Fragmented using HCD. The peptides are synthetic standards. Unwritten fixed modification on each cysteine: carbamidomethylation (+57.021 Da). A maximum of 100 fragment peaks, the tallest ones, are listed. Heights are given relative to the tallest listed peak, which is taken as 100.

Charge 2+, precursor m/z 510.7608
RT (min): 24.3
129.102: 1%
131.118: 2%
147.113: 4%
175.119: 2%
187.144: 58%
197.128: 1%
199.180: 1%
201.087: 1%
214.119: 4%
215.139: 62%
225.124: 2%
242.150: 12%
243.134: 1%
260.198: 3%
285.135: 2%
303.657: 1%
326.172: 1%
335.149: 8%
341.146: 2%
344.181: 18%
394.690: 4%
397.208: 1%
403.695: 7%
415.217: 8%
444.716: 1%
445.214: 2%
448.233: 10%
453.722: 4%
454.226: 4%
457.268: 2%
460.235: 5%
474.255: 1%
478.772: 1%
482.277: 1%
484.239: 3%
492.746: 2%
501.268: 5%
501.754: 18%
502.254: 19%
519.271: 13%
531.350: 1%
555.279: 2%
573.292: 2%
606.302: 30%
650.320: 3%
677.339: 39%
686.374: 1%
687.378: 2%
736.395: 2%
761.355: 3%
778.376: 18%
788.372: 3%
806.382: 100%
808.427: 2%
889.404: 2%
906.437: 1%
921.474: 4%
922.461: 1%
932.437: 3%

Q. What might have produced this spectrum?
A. TLEASAICR, probability 99%

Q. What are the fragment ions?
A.
175.119  y1
187.144  a2
197.128  b2-H2O
201.087  EA internal
215.139  b2
225.124  LE-H2O internal
243.134  LE internal
303.657  y5++
326.172  b3-H2O
335.149  y2
344.181  b3
394.690  y7-H2O++
397.208  b4-H2O
403.695  y7++
415.217  b4
448.233  y3
460.235  y8++
474.255  a5
484.239  b5-H2O
501.754  precursor-H2O++
502.254  b5
519.271  y4
555.279  b6-H2O
573.292  b6
606.302  y5
677.339  y6
686.374  b7
788.372  y7-H2O
806.382  y7

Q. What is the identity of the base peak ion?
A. m/z 806.382 corresponds to y7, i.e. the last 7 residues (EASAICR), charge 1+.

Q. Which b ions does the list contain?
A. b2, b3, b4, b5, b6 and b7.